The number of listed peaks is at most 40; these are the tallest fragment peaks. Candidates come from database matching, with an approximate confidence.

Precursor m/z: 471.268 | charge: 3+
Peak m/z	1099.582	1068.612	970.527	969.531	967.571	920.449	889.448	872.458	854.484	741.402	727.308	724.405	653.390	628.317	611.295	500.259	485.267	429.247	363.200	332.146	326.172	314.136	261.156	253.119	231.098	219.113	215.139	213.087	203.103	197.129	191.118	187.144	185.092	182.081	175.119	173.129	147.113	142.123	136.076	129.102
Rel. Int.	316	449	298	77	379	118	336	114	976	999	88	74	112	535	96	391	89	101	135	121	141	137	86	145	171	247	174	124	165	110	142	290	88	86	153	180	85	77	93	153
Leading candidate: ITETLLLQHSTR (0.99)
Mods: none
Chemical formula: C61H106N18O20
Calculated mass: 1410.7831 Da
Bonds covered: 9 of 11
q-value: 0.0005
From protein: Uncharacterized protein (g.10702, A0A1B6F7Z5)
Neutral mass: 1410.782 Da
Order not fixed by the main ion series: I1-T2, S10-T11
Ion assignments:
m/z 175.12: y1+ +R
m/z 363.20: y3+ +ST
m/z 500.26: y4+ +H
m/z 628.32: y5+ +Q
m/z 741.40: y6+ +L
m/z 854.48: y7+ +L
m/z 967.57: y8+ +L
m/z 1068.61: y9+ +T
m/z 215.14: b2+ +IT
m/z 611.30: y5-NH3+
m/z 197.13: b2-H2O+
m/z 326.17: b3-H2O+
m/z 653.39: b6-H2O+
m/z 187.14: a2+
m/z 203.10: internal-TE-CO
m/z 213.09: internal-TE-H2O
m/z 231.10: internal-TE
m/z 314.14: internal-TET-H2O
m/z 332.15: internal-TET

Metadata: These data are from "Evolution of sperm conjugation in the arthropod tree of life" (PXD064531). Conditions of this sample: organism: Cuerna striata; material: spermatostyles (pooled from several males); extract: SDS-PAGE gel slice, in-gel tryptic digest; fraction: gel slice 2. Peptides were produced with trypsin as the protease. The instrument in this experiment was Orbitrap Fusion Lumos.